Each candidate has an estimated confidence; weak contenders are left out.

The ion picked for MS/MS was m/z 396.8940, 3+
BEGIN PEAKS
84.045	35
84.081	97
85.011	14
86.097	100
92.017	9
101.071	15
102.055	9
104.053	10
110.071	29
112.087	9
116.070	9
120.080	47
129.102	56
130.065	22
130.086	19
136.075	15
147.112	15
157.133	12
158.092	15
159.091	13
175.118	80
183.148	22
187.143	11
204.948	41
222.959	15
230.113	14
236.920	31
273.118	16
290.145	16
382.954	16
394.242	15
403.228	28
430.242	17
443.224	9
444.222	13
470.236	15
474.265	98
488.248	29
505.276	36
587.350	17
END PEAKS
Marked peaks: 175.118 y(1) +R, 290.145 y(2) +D, 403.228 y(3) +L, 474.265 y(4) +A, 587.350 y(5) +L, 505.276 b(4), 158.092 y(1)-NH3, 273.118 y(2)-NH3, 488.248 b(4)-NH3, 230.113 int. TQ, 84.045 imm(Q-NH3), 84.081 imm(K-NH3), 86.097 imm(L/I), 101.071 imm(Q), 112.087 imm(R-NH3), 120.080 imm(F)
Call: KFTQPLALDR
Chance of being right: 99%
Modifications: none
Precursor error: -5.1 ppm
Bond coverage: 6 of 9
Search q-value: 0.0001
From protein: EVE domain-containing protein (NITMOv2_4415, A0A0K2GIL6)
Protein positions: 117-126
Organism: Nitrospira moscoviensis
Measured neutral mass: 1187.660 Da
Order not shown by the fragments: K1-Q4

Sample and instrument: This sample is of Nitrospira moscoviensis origin. Sample conditions: run type: fraction series; strain: M-1; genome: NZ_CP011801.1; material: cells; medium: NOB mineral salts medium with nitrite; setting: membrane bioreactor, steady state; extract: soluble protein fraction, high pH reversed-phase fractionated; fraction: high pH fraction 4. Proteins were subjected to digestion with trypsin. The experiment used Q Exactive as its mass spectrometer.